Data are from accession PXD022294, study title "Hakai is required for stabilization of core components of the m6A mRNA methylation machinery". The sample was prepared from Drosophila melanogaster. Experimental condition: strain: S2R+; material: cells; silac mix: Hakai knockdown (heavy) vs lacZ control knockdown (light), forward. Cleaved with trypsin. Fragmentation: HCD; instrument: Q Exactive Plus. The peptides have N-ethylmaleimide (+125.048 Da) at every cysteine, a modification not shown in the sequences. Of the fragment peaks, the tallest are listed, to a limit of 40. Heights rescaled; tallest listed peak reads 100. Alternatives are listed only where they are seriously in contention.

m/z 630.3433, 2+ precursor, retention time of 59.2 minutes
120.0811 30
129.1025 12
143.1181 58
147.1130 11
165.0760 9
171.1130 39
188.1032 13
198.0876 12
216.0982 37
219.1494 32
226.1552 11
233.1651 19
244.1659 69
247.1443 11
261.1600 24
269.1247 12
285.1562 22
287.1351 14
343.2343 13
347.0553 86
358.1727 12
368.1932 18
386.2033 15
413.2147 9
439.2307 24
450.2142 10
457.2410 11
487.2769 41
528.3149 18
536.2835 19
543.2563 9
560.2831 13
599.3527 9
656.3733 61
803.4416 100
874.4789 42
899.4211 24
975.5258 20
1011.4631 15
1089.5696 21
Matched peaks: immonium F 120.0811; y(1)-H2O 129.1025; a(2) 143.1181; y(1) 147.1130; b(2) 171.1130; int(NT-CO) 188.1032; int(NT-H2O) 198.0876; int(NT) 216.0982; y(2)-H2O 226.1552; y(2) 244.1659; int(NTA-H2O) 269.1247; b(3) 285.1562; int(NTA) 287.1351; y(3) 343.2343; b(4)-H2O 368.1932; b(4) 386.2033; b(5)-H2O 439.2307; b(5) 457.2410; y(5) 528.3149; y(11)-H2O^2+ 536.2835; y(6) 599.3527; y(7) 656.3733; y(8) 803.4416; y(9) 874.4789; y(10) 975.5258; y(11) 1089.5696
Candidate sequences:
1. AVNTAFGAGQVPK	99%
Molecular formula: C56H90N16O17
Calculated mass: 1258.6670 Da
Error: +4.0 ppm
Bond coverage: 10 of 12
Protein: Nedd8-activating enzyme E1 regulatory subunit (APP-BP1, Q9VTE9)
Location: 264-276
Organism: Drosophila melanogaster
Observed mass: 1258.672 Da
Stretches of unproven order: A1-V2, G9-Q10